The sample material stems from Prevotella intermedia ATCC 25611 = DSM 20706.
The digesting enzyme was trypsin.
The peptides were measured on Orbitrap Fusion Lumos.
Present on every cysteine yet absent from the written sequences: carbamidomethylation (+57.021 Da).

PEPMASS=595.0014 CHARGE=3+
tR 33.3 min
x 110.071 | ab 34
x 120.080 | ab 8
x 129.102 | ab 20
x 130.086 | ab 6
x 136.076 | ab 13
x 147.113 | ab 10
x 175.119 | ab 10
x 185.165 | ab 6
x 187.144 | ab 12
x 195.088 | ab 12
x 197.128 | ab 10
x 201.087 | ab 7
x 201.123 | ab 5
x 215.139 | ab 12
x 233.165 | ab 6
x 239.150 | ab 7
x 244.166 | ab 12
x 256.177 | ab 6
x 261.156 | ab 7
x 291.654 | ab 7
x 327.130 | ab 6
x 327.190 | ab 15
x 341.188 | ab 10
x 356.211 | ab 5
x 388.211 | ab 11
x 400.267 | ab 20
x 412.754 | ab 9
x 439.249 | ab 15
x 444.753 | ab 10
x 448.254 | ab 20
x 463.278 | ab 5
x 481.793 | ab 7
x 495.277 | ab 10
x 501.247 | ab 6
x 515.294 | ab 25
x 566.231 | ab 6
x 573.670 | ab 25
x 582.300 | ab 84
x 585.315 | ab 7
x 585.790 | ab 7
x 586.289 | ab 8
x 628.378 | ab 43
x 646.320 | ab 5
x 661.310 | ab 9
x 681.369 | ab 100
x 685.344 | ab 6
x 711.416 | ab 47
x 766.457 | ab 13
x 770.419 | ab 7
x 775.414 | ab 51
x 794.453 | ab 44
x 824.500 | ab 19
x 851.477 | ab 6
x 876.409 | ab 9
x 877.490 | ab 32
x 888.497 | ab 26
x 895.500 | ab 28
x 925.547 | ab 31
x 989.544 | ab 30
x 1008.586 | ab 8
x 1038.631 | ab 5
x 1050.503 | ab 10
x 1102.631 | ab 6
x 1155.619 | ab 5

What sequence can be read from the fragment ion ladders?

A precursor at m/z 595.0014 with charge 3+ means a neutral mass of 1781.982 Da.

Start at 19.018 (water plus a proton) and follow the y series from the C-terminus:
y1 147.113: +128.095 = K
y2 244.166: +97.053 = P
y3 400.267: +156.101 = R
y4 515.294: +115.027 = D
y5 628.378: +113.084 = L/I
y6 775.414: +147.036 = M(+15.99)
y7 888.497: +113.083 = L/I
y8 989.544: +101.047 = T
y9 1102.631: +113.087 = L/I
Gap between the last y ion and the whole peptide (MH+): 680.36 = an unread stretch

From the N-terminus, the b series, with one proton (1.007) as its origin:
b2 256.177: +255.170 = a gap consistent with R + V
b? 582.300: +326.123 = tentatively Y + Y
b? 681.369: +99.069 = V
b? 794.453: +113.084 = L/I
b? 895.500: +101.047 = T
b? 1008.586: +113.086 = L/I
b? 1155.619: +147.033 = M(+15.99)

Sequence with mass gaps: (255.170 Da)(326.123 Da)VLTLM(ox)LDRPK. L is written for L/I.

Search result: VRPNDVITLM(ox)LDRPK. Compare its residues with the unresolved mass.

VR weighs 255.170, for the gap of 255.170.
PND weighs 326.123, for the gap of 326.123.
Calculated mass 1781.982 Da; observed 1781.982 Da.

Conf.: confident
Fragment assignments: 120.080 is b2-NH3++, 129.102 is y1-H2O, 130.086 is y1-NH3, 147.113 is y1, 187.144 is int(IT-CO), 197.128 is int(IT-H2O), 215.139 is int(IT), 239.150 is b2-NH3, 244.166 is y2, 256.177 is b2, 291.654 is b5++, 327.130 is int(PND), 341.188 is b6++, 356.211 is y6-CH4SO++, 388.211 is y6++, 400.267 is y3, 412.754 is y7-CH4SO++, 439.249 is b8-H2O++, 444.753 is y7++, 448.254 is b8++, 463.278 is y8-CH4SO++, 495.277 is y8++, 515.294 is y4, 573.670 is p-CH4SO+++, 582.300 is b5, 628.378 is y5, 681.369 is b6, 711.416 is y6-CH4SO, 766.457 is a7, 770.419 is b13++, 775.414 is y6, 794.453 is b7, 824.500 is y7-CH4SO, 877.490 is b8-H2O, 888.497 is y7, 895.500 is b8, 925.547 is y8-CH4SO, 989.544 is y8, 1008.586 is b9, 1038.631 is y9-CH4SO, 1102.631 is y9, 1155.619 is b10